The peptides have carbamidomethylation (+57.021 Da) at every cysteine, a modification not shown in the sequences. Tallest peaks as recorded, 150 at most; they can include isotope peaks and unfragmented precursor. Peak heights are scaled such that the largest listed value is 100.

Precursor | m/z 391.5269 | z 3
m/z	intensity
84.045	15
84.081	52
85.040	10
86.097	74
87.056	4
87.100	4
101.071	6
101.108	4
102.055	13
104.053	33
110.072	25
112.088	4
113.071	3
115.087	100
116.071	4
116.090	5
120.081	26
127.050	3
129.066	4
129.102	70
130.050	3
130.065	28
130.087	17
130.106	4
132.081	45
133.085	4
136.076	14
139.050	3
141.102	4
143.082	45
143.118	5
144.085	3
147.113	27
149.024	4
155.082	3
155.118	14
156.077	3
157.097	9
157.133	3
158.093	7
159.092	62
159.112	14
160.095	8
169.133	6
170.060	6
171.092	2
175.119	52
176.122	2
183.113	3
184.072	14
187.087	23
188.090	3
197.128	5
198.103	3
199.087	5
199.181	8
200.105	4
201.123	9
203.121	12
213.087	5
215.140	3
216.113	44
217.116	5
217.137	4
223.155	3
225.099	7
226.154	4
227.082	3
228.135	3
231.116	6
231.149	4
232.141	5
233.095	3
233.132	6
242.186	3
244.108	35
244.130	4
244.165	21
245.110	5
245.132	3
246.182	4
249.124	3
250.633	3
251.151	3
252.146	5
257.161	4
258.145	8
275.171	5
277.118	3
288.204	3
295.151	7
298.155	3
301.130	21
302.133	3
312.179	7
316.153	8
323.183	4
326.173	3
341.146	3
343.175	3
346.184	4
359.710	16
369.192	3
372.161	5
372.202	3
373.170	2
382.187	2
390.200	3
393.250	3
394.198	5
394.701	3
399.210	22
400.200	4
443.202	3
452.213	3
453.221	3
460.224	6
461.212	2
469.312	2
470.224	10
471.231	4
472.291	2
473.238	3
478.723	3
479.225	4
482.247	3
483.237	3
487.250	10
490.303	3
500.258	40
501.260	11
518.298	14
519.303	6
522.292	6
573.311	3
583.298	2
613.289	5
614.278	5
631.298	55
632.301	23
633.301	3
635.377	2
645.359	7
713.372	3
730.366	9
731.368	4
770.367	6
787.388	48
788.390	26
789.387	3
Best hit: AAGWGVMTSHR, confident, 99%
Modifications: none
Molecular formula: C50H77N17O14S
Precursor error: +2.7 ppm
Bonds covered: 9 of 10
Precursor neutral mass: 1171.559 Da
Order not shown by the fragments: none
Identified fragments: 175.119 -> y1 | 312.179 -> y2 | 399.210 -> y3 | 500.258 -> y4 | 250.633 -> y4^2+ | 631.298 -> y5 | 316.153 -> y5^2+ | 730.366 -> y6 | 787.388 -> y7 | 394.198 -> y7^2+ | 143.082 -> b2 | 200.105 -> b3 | 443.202 -> b5 | 158.093 -> y1-NH3 | 295.151 -> y2-NH3 | 382.187 -> y3-NH3 | 482.247 -> y4-H2O | 483.237 -> y4-NH3 | 613.289 -> y5-H2O | 614.278 -> y5-NH3 | 770.367 -> y7-NH3 | 478.723 -> y8-NH3^2+ | 115.087 -> a2 | 301.130 -> internal GWG | 343.175 -> internal WGV | 400.200 -> internal GWGV | 104.053 -> imm M | 110.072 -> imm H | 112.088 -> imm R-NH3 | 159.092 -> imm W | 116.090 -> a2 13C | 144.085 -> b2 13C | 160.095 -> imm W 13C | 176.122 -> y1 13C | 302.133 -> internal GWG 13C | 394.701 -> y7^2+ 13C | 479.225 -> y8-NH3^2+ 13C | 501.260 -> y4 13C | 632.301 -> y5 13C | 633.301 -> y5 13C2 | 731.368 -> y6 13C | 788.390 -> y7 13C | 789.387 -> y7 13C2

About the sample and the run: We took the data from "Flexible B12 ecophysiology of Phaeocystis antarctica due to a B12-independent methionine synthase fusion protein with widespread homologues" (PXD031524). The specimen is from Phaeocystis antarctica. enzyme=trypsin. For these measurements the instrument was Q Exactive.